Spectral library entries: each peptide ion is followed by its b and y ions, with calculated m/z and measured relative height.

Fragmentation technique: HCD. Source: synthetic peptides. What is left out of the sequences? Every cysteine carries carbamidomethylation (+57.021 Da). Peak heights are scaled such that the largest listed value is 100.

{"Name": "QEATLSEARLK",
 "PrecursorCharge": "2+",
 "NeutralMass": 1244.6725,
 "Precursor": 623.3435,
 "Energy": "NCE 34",
 "ms2": [[147.113, 6, "y1"], [258.108, 18, "b2"], [260.197, 2, "y2"], [329.146, 10, "b3"], [352.208, 2, "y6^2"], [408.751, 5, "y7^2"], [416.298, 6, "y3"], [430.193, 3, "b4"], [459.274, 4, "y8^2"], [487.335, 26, "y4"], [493.749, 2, "b9^2"], [494.793, 4, "y9^2"], [550.291, 13, "b10^2"], [616.378, 22, "y5"], [703.410, 100, "y6"], [816.494, 48, "y7"], [917.541, 43, "y8"], [986.490, 1, "b9"], [988.579, 69, "y9"], [1117.621, 12, "y10"]]}

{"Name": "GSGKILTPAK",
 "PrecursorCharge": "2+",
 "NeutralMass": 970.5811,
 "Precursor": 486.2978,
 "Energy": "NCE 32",
 "ms2": [[145.061, 6, "b2"], [147.113, 95, "y1"], [218.150, 18, "y2"], [315.203, 100, "y3"], [330.177, 17, "b4"], [377.727, 5, "b8^2"], [385.760, 8, "y7^2"], [414.271, 19, "y8^2"], [416.250, 32, "y4"], [443.261, 27, "b5"], [457.787, 15, "y9^2"], [529.334, 32, "y5"], [556.345, 17, "b6"], [642.419, 50, "y6"], [657.393, 42, "b7"], [754.446, 4, "b8"], [825.483, 15, "b9"], [827.535, 12, "y8"]]}

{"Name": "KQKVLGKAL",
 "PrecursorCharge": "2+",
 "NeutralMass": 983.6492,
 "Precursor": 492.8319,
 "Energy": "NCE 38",
 "ms2": [[132.102, 98, "y1"], [203.139, 100, "y2"], [257.161, 86, "b2"], [299.208, 61, "b5^2"], [331.234, 44, "y3"], [364.755, 8, "y7^2"], [385.256, 22, "b3"], [388.255, 72, "y4"], [391.766, 41, "b7^2"], [427.285, 56, "b8^2"], [484.324, 38, "b4"], [501.340, 59, "y5"], [597.408, 75, "b5"], [600.408, 31, "y6"], [654.430, 63, "b6"], [728.503, 92, "y7"], [782.525, 19, "b7"], [853.562, 14, "b8"], [856.561, 22, "y8"]]}

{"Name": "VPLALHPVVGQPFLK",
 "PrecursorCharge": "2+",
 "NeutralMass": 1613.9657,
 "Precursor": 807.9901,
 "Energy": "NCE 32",
 "ms2": [[147.113, 17, "y1"], [197.128, 14, "b2"], [260.197, 15, "y2"], [310.213, 8, "b3"], [381.250, 25, "b4"], [407.265, 5, "y3"], [494.334, 12, "b5"], [504.318, 55, "y4"], [556.335, 14, "b11^2"], [561.327, 8, "y10^2"], [604.861, 5, "b12^2"], [631.393, 43, "b6"], [653.388, 4, "y12^2"], [689.398, 10, "y6"], [758.456, 13, "y14^2"], [788.466, 12, "y7"], [827.514, 7, "b8"], [887.535, 6, "y8"], [926.582, 7, "b9"], [983.604, 5, "b10"], [984.588, 100, "y9"], [1111.662, 32, "b11"], [1121.647, 31, "y10"], [1234.731, 8, "y11"], [1305.768, 4, "y12"], [1418.852, 4, "y13"]]}

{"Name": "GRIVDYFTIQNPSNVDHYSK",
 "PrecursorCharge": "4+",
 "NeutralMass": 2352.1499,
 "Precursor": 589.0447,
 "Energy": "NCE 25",
 "ms2": [[147.113, 6, "y1"], [199.108, 2, "y3^2"], [214.130, 1, "b2"], [234.145, 8, "y2"], [267.637, 2, "y4^2"], [325.151, 1, "y5^2"], [349.502, 3, "y9^3"], [352.690, 9, "b6^2"], [374.685, 2, "y6^2"], [397.208, 6, "y3"], [426.224, 13, "b7^2"], [426.282, 5, "b4"], [430.202, 8, "y11^3"], [431.706, 2, "y7^2"], [467.897, 15, "y12^3"], [475.222, 5, "y8^2"], [476.748, 25, "b8^2"], [501.579, 9, "y13^3"], [523.749, 68, "y9^2"], [534.267, 10, "y4"], [541.309, 45, "b5"], [550.602, 5, "y14^3"], [580.770, 85, "y10^2"], [597.319, 3, "b10^2"], [644.799, 80, "y11^2"], [649.294, 13, "y5"], [654.341, 3, "b11^2"], [701.341, 46, "y12^2"], [704.373, 100, "b6"], [748.362, 8, "y6"], [751.865, 82, "y13^2"], [825.400, 10, "y14^2"], [851.441, 35, "b7"], [862.405, 11, "y7"], [949.437, 5, "y8"], [952.489, 29, "b8"], [1046.490, 26, "y9"], [1065.573, 6, "b9"], [1160.533, 9, "y10"], [1288.592, 2, "y11"]]}

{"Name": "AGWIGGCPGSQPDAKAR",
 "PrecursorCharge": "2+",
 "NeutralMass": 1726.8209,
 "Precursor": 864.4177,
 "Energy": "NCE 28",
 "ms2": [[175.119, 10, "y1"], [315.145, 46, "b3"], [428.229, 6, "b4"], [445.288, 10, "y4"], [542.272, 5, "b6"], [593.785, 7, "y11^2"], [650.807, 28, "y13^2"], [657.368, 33, "y6"], [702.303, 10, "b7"], [707.349, 37, "y14^2"], [785.426, 7, "y7"], [800.388, 18, "y15^2"], [1026.533, 100, "y10"], [1186.563, 8, "y11"], [1243.585, 8, "y12"], [1300.606, 52, "y13"]]}

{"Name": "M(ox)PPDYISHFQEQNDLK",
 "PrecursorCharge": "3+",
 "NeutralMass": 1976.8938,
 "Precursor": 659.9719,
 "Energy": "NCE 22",
 "ms2": [[147.113, 7, "y1"], [245.095, 13, "b2"], [260.197, 20, "y2"], [479.210, 2, "b8^2"], [623.297, 13, "y10^2"], [679.839, 3, "y11^2"], [761.370, 10, "y12^2"], [818.884, 10, "y13^2"], [859.859, 25, "b14^2"], [867.410, 100, "y14^2"], [915.936, 28, "y15^2"]]}

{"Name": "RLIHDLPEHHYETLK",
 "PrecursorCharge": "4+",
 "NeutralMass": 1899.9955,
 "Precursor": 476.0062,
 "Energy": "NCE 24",
 "ms2": [[147.113, 34, "y1"], [260.671, 32, "b4^2"], [318.185, 78, "b5^2"], [371.205, 8, "b9^3"], [374.727, 40, "b6^2"], [383.277, 23, "b3"], [395.708, 81, "y6^2"], [416.891, 17, "b10^3"], [464.238, 65, "y7^2"], [471.246, 8, "b11^3"], [487.775, 32, "b8^2"], [506.916, 8, "y12^3"], [514.260, 16, "b12^3"], [520.335, 6, "b4"], [547.943, 30, "b13^3"], [556.304, 37, "b9^2"], [577.285, 100, "y9^2"], [633.828, 26, "y10^2"], [635.362, 28, "b5"], [653.350, 37, "y5"], [691.341, 57, "y11^2"], [748.446, 17, "b6"], [770.886, 7, "b12^2"], [790.409, 9, "y6"], [821.410, 7, "b13^2"], [974.542, 16, "b8"]]}

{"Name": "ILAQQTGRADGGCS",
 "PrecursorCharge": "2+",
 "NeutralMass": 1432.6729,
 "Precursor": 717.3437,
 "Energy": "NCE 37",
 "ms2": [[106.050, 5, "y1"], [227.175, 100, "b2"], [266.081, 22, "y2"], [298.213, 17, "b3"], [323.102, 2, "y3"], [380.123, 1, "y4"], [426.271, 4, "b4"], [495.150, 2, "y5"], [566.188, 3, "y6"], [722.289, 7, "y7"], [779.310, 42, "y8"], [868.500, 6, "b8"], [880.358, 75, "y9"], [939.537, 2, "b9"], [1008.416, 64, "y10"], [1054.564, 10, "b10"], [1111.585, 3, "b11"], [1136.475, 29, "y11"], [1168.607, 6, "b12"], [1207.512, 86, "y12"], [1320.596, 12, "y13"]]}

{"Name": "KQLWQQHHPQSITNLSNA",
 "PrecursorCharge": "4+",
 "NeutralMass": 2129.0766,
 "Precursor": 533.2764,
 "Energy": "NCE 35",
 "ms2": [[204.098, 74, "y2"], [257.161, 7, "b2"], [278.666, 1, "b4^2"], [291.130, 9, "y3"], [342.695, 3, "b5^2"], [370.245, 12, "b3"], [404.214, 2, "y4"], [437.895, 9, "b10^3"], [440.221, 3, "y12^3"], [466.906, 36, "b11^3"], [475.254, 4, "b7^2"], [504.600, 8, "b12^3"], [538.283, 24, "b13^3"], [543.783, 33, "b8^2"], [556.324, 7, "b4"], [576.297, 28, "b14^3"], [592.310, 5, "b9^2"], [613.992, 5, "b15^3"], [656.339, 34, "b10^2"], [684.383, 5, "b5"], [699.855, 47, "b11^2"], [756.397, 39, "b12^2"], [806.921, 33, "b13^2"], [812.441, 4, "b6"], [863.942, 100, "b14^2"], [920.484, 8, "b15^2"], [949.500, 9, "b7"], [1086.559, 16, "b8"]]}

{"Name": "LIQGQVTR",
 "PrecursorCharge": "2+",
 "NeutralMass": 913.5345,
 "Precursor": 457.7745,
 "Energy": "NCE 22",
 "ms2": [[175.119, 2, "y1"], [227.175, 34, "b2"], [252.150, 1, "y4^2"], [276.167, 6, "y2"], [344.690, 31, "y6^2"], [355.234, 12, "b3"], [375.235, 4, "y3"], [401.233, 11, "y7^2"], [412.255, 1, "b4"], [503.294, 3, "y4"], [540.314, 1, "b5"], [560.315, 41, "y5"], [639.382, 1, "b6"], [688.374, 100, "y6"], [740.430, 1, "b7"], [801.458, 3, "y7"]]}

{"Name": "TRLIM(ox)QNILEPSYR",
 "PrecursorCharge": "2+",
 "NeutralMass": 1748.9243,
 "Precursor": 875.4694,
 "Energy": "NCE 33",
 "ms2": [[175.119, 25, "y1"], [258.156, 7, "b2"], [338.182, 4, "y2"], [522.267, 100, "y4"], [651.310, 9, "y5"], [759.418, 3, "b6"], [764.394, 10, "y6"], [873.461, 3, "b7"], [877.478, 3, "y7"], [991.521, 7, "y8"], [1099.629, 3, "b9"], [1119.579, 10, "y9"], [1228.672, 35, "b10"], [1266.615, 7, "y10"]]}

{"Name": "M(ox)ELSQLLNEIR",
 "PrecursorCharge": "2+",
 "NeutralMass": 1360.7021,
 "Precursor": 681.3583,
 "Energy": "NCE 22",
 "ms2": [[175.119, 29, "y1"], [277.085, 71, "b2"], [288.203, 26, "y2"], [390.169, 100, "b3"], [417.246, 20, "y3"], [443.261, 1, "y7^2"], [477.201, 24, "b4"], [486.777, 2, "y8^2"], [531.289, 66, "y4"], [543.319, 5, "y9^2"], [605.260, 14, "b5"], [607.841, 1, "y10^2"], [644.373, 66, "y5"], [718.344, 29, "b6"], [757.457, 47, "y6"], [831.428, 17, "b7"], [885.515, 35, "y7"], [945.471, 6, "b8"], [972.547, 99, "y8"], [1074.514, 9, "b9"], [1085.631, 42, "y9"], [1187.598, 7, "b10"], [1214.674, 4, "y10"]]}